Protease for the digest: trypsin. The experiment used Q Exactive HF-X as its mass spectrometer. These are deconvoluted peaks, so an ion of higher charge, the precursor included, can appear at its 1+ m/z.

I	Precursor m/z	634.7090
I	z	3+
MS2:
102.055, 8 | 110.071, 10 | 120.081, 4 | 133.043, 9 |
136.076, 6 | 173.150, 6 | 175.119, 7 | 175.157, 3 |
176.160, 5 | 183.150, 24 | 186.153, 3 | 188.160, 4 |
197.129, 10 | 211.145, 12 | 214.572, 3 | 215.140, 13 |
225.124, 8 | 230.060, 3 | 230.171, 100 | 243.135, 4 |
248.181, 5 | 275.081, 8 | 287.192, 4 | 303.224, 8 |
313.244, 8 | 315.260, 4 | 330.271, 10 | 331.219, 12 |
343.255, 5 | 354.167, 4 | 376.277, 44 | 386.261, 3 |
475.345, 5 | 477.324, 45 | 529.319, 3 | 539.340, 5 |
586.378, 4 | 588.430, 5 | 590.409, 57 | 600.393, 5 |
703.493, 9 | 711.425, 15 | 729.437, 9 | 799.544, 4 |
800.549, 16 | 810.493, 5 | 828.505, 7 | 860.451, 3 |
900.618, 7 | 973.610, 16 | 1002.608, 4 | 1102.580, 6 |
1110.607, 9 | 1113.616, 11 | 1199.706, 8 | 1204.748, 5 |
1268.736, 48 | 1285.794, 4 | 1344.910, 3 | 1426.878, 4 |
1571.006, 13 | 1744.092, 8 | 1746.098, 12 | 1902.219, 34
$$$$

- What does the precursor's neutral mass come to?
  Result 1901.105 Da; calc: (m/z − 1.00728) × 3.

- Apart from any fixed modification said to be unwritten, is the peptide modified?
  Yes, this peptide has a TMT 6/10/11-plex tag on K4, carbamidomethylation on C6 and a TMT 6/10/11-plex tag on K12.

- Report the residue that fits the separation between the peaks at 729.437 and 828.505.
  The distance between the peaks is 99.068, which fits the residue mass of valine (V), 99.068.

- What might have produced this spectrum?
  {"ELEK(tmt)VC(cam)NPIITK(tmt)": "confident"}

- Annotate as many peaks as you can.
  [(102.055, "a1"), (133.043, "imm. C(cam)"), (215.140, "a2"), (225.124, "b2-H2O"), (230.171, "whole tag"), (243.135, "b2"), (287.192, "y3-NH3++"), (354.167, "b3-H2O"), (376.277, "y1"), (477.324, "y2"), (586.378, "int. EK(tmt)V"), (590.409, "y3"), (600.393, "int. LEK(tmt)"), (703.493, "y4"), (711.425, "b4-H2O"), (729.437, "b4"), (800.549, "y5"), (810.493, "b5-H2O"), (828.505, "b5"), (1102.580, "b7")]

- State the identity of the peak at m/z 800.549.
  The ion at m/z 800.549 is y5, corresponding to the last 5 residues (PIITK), charge 1+.

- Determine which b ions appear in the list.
  b2, b4, b5 and b7.

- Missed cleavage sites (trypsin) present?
  The chain stayed uncut after K4, which makes 1.